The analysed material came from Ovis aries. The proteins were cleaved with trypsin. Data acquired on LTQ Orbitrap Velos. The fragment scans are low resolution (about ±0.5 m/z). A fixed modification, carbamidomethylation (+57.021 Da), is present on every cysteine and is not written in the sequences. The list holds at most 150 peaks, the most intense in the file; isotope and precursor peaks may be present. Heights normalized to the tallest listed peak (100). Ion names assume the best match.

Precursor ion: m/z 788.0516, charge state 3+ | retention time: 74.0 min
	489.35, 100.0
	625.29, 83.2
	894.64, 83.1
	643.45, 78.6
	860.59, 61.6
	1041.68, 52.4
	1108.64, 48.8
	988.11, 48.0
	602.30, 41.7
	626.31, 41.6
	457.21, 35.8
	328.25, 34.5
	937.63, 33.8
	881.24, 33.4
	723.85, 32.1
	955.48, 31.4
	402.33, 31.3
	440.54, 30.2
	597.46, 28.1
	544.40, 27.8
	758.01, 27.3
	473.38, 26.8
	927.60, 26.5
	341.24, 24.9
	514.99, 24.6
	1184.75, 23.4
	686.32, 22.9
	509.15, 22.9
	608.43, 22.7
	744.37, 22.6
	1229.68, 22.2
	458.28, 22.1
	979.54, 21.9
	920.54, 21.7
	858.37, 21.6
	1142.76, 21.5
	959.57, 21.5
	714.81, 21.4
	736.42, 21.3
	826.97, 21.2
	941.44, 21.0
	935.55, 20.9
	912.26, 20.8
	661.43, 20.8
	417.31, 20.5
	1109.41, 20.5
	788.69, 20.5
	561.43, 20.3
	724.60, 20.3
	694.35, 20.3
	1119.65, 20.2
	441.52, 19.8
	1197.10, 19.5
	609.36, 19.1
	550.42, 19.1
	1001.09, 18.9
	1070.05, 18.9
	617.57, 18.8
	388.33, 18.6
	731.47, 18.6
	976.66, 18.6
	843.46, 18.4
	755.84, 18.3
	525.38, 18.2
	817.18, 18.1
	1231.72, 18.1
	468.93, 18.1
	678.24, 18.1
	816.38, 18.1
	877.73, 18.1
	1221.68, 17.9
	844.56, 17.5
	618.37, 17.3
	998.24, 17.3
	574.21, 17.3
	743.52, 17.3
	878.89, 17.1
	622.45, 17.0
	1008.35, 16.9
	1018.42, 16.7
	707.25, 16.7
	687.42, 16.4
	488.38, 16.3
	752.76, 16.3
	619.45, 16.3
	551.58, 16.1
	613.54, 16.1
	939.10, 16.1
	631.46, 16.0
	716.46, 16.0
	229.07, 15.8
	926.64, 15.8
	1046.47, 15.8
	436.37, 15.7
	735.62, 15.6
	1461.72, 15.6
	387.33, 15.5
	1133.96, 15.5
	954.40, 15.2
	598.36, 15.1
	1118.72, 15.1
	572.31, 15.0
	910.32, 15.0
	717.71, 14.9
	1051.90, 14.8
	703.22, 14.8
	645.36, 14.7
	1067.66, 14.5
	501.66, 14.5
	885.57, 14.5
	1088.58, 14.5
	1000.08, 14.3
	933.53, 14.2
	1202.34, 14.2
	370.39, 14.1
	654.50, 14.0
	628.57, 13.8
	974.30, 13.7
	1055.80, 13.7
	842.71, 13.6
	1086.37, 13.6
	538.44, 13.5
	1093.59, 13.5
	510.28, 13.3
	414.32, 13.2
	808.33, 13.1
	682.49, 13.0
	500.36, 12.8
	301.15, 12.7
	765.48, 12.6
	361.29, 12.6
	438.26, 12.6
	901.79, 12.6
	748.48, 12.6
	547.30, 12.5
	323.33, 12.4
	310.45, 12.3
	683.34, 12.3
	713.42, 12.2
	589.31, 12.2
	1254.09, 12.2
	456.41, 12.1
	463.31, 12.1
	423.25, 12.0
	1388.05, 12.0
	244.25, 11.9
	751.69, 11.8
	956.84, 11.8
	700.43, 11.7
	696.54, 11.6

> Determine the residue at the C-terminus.
Lysine, K.

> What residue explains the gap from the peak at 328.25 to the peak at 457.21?
The gap amounts to 128.96; the matching residue is glutamate (E) at residue mass 129.04.

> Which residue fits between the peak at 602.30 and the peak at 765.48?
Gap of 163.18 observed, consistent with residue mass 163.06 for tyrosine (Y).

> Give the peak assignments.
y3 +QLK = 388.33, y4 +T = 489.35, y5 +I = 602.30, y6 +Y = 765.48, y7 +E = 894.64, y8 +F = 1041.68, y9 +T = 1142.76, y10 +S = 1229.68, y14²⁺ = 817.18, y15²⁺ +S = 860.59, y16²⁺ +V = 910.32, y19²⁺ +VES = 1067.66, b3 +NNV = 328.25, b4 +E = 457.21, b5 +S = 544.40, b6 +V = 643.45, b8 +SQ = 858.37, b9 +T = 959.57, b10 +S = 1046.47, b13²⁺ +SST = 661.43, b16²⁺ +FEY = 881.24, b17²⁺ +I = 937.63, b18²⁺ +T = 988.11, b20²⁺ +QL = 1108.64, b6-H2O = 625.29, b6-H2O+i = 626.31

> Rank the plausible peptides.
#1 NNVESVSQTSSSTFEYITQLK (98%)